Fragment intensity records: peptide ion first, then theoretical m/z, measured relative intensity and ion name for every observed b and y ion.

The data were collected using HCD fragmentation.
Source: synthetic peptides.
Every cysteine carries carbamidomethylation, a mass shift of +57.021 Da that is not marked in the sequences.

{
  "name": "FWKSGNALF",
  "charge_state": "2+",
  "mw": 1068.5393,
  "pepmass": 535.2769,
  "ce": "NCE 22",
  "masses": [166.0863, 279.1703, 334.1550, 396.1954, 452.7374, 461.7427, 462.2500, 549.2820, 606.3035, 608.3038, 720.3464, 736.3988, 791.3835, 904.4676, 922.4781],
  "heights": [73, 19, 35, 37, 58, 2, 7, 1, 1, 6, 6, 63, 100, 64, 14],
  "ann": ["y1", "y2", "b2", "b7 2+", "b8 2+", "y8 2+", "b3", "b4", "b5", "y6", "b6", "y7", "b7", "b8", "y8"]
}

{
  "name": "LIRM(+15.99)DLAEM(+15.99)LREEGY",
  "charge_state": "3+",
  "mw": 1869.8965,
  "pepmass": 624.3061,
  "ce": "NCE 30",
  "masses": [182.0812, 227.1754, 239.1026, 323.1731, 379.7151, 479.7549, 553.2726, 645.3389, 653.2889, 687.8652, 752.3865, 758.4229, 766.3730, 816.9078, 822.8715, 829.4600, 845.4186, 913.4084, 958.5026, 1042.4509, 1113.4882],
  "heights": [86, 10, 52, 41, 17, 17, 17, 59, 48, 10, 10, 41, 48, 83, 17, 62, 100, 41, 24, 31, 14],
  "ann": ["y1", "b2", "y2", "b5 2+", "b6 2+", "b8 2+", "b9 2+", "b5", "y5", "b11 2+", "b12 2+", "b6", "y6", "b13 2+", "y13 2+", "b7", "b14 2+", "y7", "b8", "y8", "y9"]
}

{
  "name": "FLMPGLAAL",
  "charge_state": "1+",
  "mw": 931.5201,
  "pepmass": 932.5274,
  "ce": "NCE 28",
  "masses": [261.1598, 392.2002, 541.3344, 546.2745, 659.3585, 672.3749, 730.3956, 801.4327],
  "heights": [10, 2, 100, 3, 8, 15, 9, 5],
  "ann": ["b2", "b3", "y6", "b5", "b6", "y7", "b7", "b8"]
}

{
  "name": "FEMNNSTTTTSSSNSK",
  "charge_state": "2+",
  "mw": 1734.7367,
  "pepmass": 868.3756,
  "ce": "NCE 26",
  "masses": [147.1128, 234.1448, 277.1183, 348.1878, 408.1588, 435.2198, 609.2839, 636.2446, 664.7999, 710.3315, 723.2767, 730.3201, 794.8414, 811.3792, 824.3243, 912.4269, 1013.4745, 1100.5066, 1214.5496, 1328.5924, 1459.6329],
  "heights": [8, 12, 100, 14, 16, 20, 54, 21, 3, 52, 12, 54, 10, 68, 6, 81, 88, 74, 52, 41, 22],
  "ann": ["y1", "y2", "b2", "y3", "b3", "y4", "y6", "b5", "y13 2+", "y7", "b6", "y14 2+", "y15 2+", "y8", "b7", "y9", "y10", "y11", "y12", "y13", "y14"]
}